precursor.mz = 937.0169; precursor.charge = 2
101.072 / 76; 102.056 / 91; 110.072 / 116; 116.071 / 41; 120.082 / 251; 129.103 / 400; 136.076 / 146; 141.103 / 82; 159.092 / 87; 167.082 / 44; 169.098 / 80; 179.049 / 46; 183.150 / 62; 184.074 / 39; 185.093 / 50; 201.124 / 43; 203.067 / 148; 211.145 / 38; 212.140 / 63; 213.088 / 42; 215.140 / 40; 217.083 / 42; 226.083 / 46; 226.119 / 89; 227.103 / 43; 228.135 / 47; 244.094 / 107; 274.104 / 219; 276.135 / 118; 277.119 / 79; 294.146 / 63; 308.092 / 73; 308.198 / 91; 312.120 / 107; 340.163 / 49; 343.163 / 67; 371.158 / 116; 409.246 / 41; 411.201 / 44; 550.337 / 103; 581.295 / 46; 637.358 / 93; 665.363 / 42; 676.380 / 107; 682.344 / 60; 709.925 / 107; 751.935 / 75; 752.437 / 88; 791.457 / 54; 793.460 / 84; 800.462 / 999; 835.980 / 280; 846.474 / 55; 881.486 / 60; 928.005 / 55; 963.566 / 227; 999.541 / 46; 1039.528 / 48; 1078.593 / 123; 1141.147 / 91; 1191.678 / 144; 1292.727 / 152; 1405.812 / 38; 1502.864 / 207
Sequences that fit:
* SDAPPLTLDGIKDRVLY: 99%
Explained intensity: 60% | Backbone bonds with an ion: 12 of 16 | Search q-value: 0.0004 | Taxon: Mus musculus | Neutral mass: 1872.019 Da | Order taken from the database: S1-D2, G10-I11, R14-L16
Fragment matches:
mz,ion
136.076,imm(Y)
141.103,internal AP-CO
169.098,internal AP
183.150,internal PL-CO
203.067,b2
211.145,internal PL
215.140,internal LT
274.104,b3
308.198,internal PPL
343.163,a4
371.158,b4
409.246,internal PPLT
550.337,y4
581.295,b6
637.358,internal PPLTLD
665.363,y5
682.344,b7
751.935,y13++
752.437,y13++ M+1
791.457,y14-H2O++
793.460,y6
800.462,y14++
835.980,y15++
846.474,b16++
928.005,p-H2O++
963.566,y8
1078.593,y9
1191.678,y10
1292.727,y11
1405.812,y12
1502.864,y13

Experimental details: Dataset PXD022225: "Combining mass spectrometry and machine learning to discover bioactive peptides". The biological source of the sample is Mus musculus. Heat-stabilized tissue extracted with 0.5% acetic acid or 6 M urea, 10 kDa MWCO filtration, C8 StageTips, no reduction/alkylation; nano-LC C18 160 min gradient on Q Exactive/QE HF, top6 HCD DDA. Experimental condition: material: brain; strain: C57BL/KS; genotype: Lepr db/+; health: lean control; time: age 15 weeks. Protease: none. Note that fragmentation was by HCD.